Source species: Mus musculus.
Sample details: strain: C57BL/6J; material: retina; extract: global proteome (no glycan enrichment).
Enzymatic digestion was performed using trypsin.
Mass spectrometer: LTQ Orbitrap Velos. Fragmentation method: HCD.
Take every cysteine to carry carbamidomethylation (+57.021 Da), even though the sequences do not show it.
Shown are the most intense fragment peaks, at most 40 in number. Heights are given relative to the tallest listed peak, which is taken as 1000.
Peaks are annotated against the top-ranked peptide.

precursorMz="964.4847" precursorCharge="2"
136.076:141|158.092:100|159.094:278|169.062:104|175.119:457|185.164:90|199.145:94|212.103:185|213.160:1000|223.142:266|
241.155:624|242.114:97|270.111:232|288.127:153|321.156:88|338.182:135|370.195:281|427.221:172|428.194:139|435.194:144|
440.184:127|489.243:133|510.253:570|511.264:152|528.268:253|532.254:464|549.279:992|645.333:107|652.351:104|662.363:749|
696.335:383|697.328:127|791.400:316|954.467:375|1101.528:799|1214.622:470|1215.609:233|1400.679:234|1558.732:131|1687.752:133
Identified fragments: 175.12 (y1), 338.18 (y2), 549.28 (y4), 662.36 (y5), 791.40 (y6), 954.47 (y7), 1101.53 (y8), 1214.62 (y9), 241.16 (b2), 370.20 (b3), 427.22 (b4), 528.27 (b5), 158.09 (y1-NH3), 321.16 (y2-NH3), 435.19 (y3-NH3), 532.25 (y4-NH3), 645.33 (y5-NH3), 223.14 (b2-H2O), 510.25 (b5-H2O), 696.34 (b6-H2O), 213.16 (a2), 212.10 (internal PN), 440.18 (internal FYE), 136.08 (imm(Y)), 159.09 (imm(W))
Putative IDs:
- [Acetyl]-VVEGTWIFYELPNYR, probability 90%
Modifications: acetylation on the N-terminus
Elemental formula: C93H130N20O25
Calculated monoisotopic mass: 1926.9516 Da
Precursor error: +1.7 ppm
Bond coverage: 12 of 14
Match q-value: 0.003
Species: Mus musculus
Neutral mass: 1926.955 Da
Order taken from the database: V1-V2, P12-N13